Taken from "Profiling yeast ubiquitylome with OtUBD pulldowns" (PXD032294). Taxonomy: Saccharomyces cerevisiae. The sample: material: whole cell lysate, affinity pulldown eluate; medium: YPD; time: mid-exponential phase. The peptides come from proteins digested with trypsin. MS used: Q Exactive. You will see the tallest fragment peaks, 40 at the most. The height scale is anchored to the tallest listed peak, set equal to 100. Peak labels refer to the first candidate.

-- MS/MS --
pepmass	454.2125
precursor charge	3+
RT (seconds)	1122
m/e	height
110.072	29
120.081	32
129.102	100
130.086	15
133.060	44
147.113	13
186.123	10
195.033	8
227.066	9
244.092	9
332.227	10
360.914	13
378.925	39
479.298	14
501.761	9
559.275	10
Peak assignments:
H immonium 110.072
F immonium 120.081
y1-H2O 129.102
y1-NH3 130.086
y1 147.113
int(GK) 186.123
b2-NH3 227.066
b2 244.092
y3 332.227
y4 479.298
y8(2+) 501.761
y9(2+) 559.275
Matches:
* DQDDRDHFGKK | high, 99%
Mods: none | Molecular formula: C56H85N19O21 | Monoisotopic mass: 1359.6167 Da | Precursor error: -0.8 ppm | Cleavages seen: 5 of 10 | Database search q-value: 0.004 | Protein's organism: Saccharomyces cerevisiae | Precursor neutral mass: 1359.616 Da | Order taken from the database: D1-Q2, D4-H7, G9-K10